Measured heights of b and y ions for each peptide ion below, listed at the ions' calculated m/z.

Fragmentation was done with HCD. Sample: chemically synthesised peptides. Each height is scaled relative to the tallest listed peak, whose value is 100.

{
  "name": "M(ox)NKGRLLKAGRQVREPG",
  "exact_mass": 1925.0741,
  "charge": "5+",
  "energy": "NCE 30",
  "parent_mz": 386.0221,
  "mz": [173.09, 302.16, 323.85, 343.54, 358.70, 366.54, 415.24, 421.24, 449.75, 458.24, 479.29, 485.26, 512.97, 549.31, 555.67, 557.30, 605.85, 662.40, 685.36],
  "h": [16, 6, 1, 1, 2, 1, 7, 2, 38, 4, 3, 100, 19, 15, 5, 3, 3, 2, 4],
  "ion": ["y2", "b5 2+", "y9 3+", "b9 3+", "b6 2+", "y10 3+", "b7 2+", "y7 2+", "y8 2+", "y4", "b8 2+", "y9 2+", "y14 3+", "y10 2+", "y15 3+", "y5", "y11 2+", "y12 2+", "y6"]
}

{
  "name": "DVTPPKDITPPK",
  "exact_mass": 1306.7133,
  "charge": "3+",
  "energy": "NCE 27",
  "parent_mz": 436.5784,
  "mz": [147.11, 171.11, 215.10, 221.64, 244.17, 316.15, 341.22, 399.74, 442.27, 448.27, 496.79, 547.32, 555.35, 670.38, 798.47, 866.46, 895.52],
  "h": [3, 19, 36, 1, 11, 8, 42, 2, 9, 26, 100, 79, 4, 5, 4, 3, 38],
  "ion": ["y1", "y3 2+", "b2", "y4 2+", "y2", "b3", "y3", "y7 2+", "y4", "y8 2+", "y9 2+", "y10 2+", "y5", "y6", "y7", "b8", "y8"]
}

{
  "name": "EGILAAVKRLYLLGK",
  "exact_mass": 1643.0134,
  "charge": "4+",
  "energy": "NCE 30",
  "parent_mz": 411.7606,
  "mz": [147.11, 204.13, 317.22, 363.91, 387.59, 411.27, 430.30, 431.78, 448.96, 486.66, 495.83, 505.66, 545.36, 580.88, 593.37, 616.40, 672.94, 706.45, 862.55, 990.65],
  "h": [11, 27, 11, 4, 30, 91, 6, 3, 55, 2, 32, 3, 48, 87, 2, 100, 38, 2, 2, 2],
  "ion": ["y1", "y2", "y3", "y9 3+", "y10 3+", "y11 3+", "y4", "y7 2+", "y12 3+", "y13 3+", "y8 2+", "y14 3+", "y9 2+", "y10 2+", "y5", "y11 2+", "y12 2+", "y6", "y7", "y8"]
}

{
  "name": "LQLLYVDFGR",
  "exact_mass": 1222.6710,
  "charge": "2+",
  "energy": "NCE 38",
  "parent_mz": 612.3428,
  "mz": [175.12, 232.14, 242.15, 355.23, 379.21, 494.24, 593.30, 756.37, 869.45, 982.54, 1110.59],
  "h": [22, 4, 100, 24, 70, 16, 23, 52, 44, 64, 3],
  "ion": ["y1", "y2", "b2", "b3", "y3", "y4", "y5", "y6", "y7", "y8", "y9"]
}

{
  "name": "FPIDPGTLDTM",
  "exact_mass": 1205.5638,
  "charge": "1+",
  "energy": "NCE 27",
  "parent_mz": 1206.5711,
  "mz": [245.13, 473.24, 728.36, 734.34, 841.45, 849.37, 956.47, 1057.52],
  "h": [4, 15, 13, 100, 16, 22, 17, 10],
  "ion": ["b2", "b4", "b7", "y7", "b8", "y8", "b9", "b10"]
}

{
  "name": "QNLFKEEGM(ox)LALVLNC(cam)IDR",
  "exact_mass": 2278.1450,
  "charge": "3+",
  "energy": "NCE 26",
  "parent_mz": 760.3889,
  "mz": [175.12, 243.11, 290.15, 356.19, 395.70, 403.23, 445.22, 445.23, 501.77, 503.26, 537.29, 547.25, 563.26, 593.83, 603.79, 631.36, 639.31, 667.35, 677.30, 695.86, 695.86, 745.39, 760.38, 760.40, 790.39, 801.93, 888.95, 889.44, 889.46, 938.97, 946.46, 962.49, 1002.54, 1019.03, 1073.58, 1076.05, 1093.50, 1186.66, 1206.58, 1277.62, 1390.70, 1390.72, 1489.77],
  "h": [9, 11, 6, 10, 5, 4, 9, 9, 7, 7, 2, 18, 13, 1, 24, 1, 64, 1, 70, 38, 38, 14, 39, 39, 100, 2, 3, 81, 81, 2, 2, 9, 69, 8, 22, 3, 5, 5, 3, 6, 3, 3, 1],
  "ion": ["y1", "b2", "y2", "b3", "y6 2+", "y3", "b7 2+", "y7 2+", "y8 2+", "b4", "y9 2+", "b9 2+", "y4", "y10 2+", "b10 2+", "b5", "b11 2+", "y11 2+", "y5", "b12 2+", "y12 2+", "b13 2+", "y13 2+", "b6", "y6", "b14 2+", "y15 2+", "b7", "y7", "b16 2+", "b8", "y16 2+", "y8", "y17 2+", "y9", "y18 2+", "b9", "y10", "b10", "b11", "b12", "y12", "b13"]
}

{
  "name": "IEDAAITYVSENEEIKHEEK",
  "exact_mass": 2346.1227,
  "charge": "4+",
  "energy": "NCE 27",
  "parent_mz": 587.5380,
  "mz": [147.11, 243.13, 276.16, 358.16, 405.20, 429.20, 457.88, 490.91, 500.24, 542.26, 545.26, 578.29, 578.94, 613.32, 642.81, 670.35, 686.32, 714.37, 735.86, 817.39, 867.91, 877.43, 924.45, 1155.56, 1371.64],
  "h": [5, 7, 3, 6, 3, 2, 1, 4, 27, 5, 5, 11, 2, 10, 11, 5, 100, 8, 66, 40, 23, 5, 4, 2, 2],
  "ion": ["y1", "b2", "y2", "b3", "y3", "b4", "y11 3+", "y12 3+", "b5", "y4", "y13 3+", "y9 2+", "y14 3+", "b6", "y10 2+", "y5", "y11 2+", "b7", "y12 2+", "y13 2+", "y14 2+", "b8", "y15 2+", "y9", "y11"]
}

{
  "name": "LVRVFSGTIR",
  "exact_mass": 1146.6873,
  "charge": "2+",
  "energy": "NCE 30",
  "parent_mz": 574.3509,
  "mz": [175.12, 213.16, 288.20, 369.26, 430.75, 446.27, 468.27, 487.30, 533.30, 615.40, 680.37, 759.45, 779.44, 860.50, 973.58],
  "h": [100, 34, 6, 28, 4, 6, 12, 3, 14, 75, 31, 7, 43, 32, 31],
  "ion": ["y1", "b2", "y2", "b3", "b8 2+", "y4", "y8 2+", "b9 2+", "y5", "b5", "y6", "b7", "y7", "b8", "b9"]
}

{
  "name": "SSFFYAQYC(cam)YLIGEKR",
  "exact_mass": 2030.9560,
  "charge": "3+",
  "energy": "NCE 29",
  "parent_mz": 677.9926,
  "mz": [175.07, 175.12, 301.68, 303.21, 322.14, 432.26, 439.76, 469.21, 489.28, 519.77, 601.31, 602.36, 632.27, 665.33, 700.85, 703.31, 715.45, 782.38, 855.92, 878.51, 929.45, 1038.54, 1201.60, 1329.66, 1400.70],
  "h": [16, 10, 2, 20, 23, 3, 1, 6, 42, 5, 17, 28, 2, 23, 68, 1, 19, 100, 56, 24, 17, 30, 36, 11, 9],
  "ion": ["b2", "y1", "y5 2+", "y2", "b3", "y3", "y7 2+", "b4", "y4", "y8 2+", "y9 2+", "y5", "b5", "y10 2+", "y11 2+", "b6", "y6", "y12 2+", "y13 2+", "y7", "y14 2+", "y8", "y9", "y10", "y11"]
}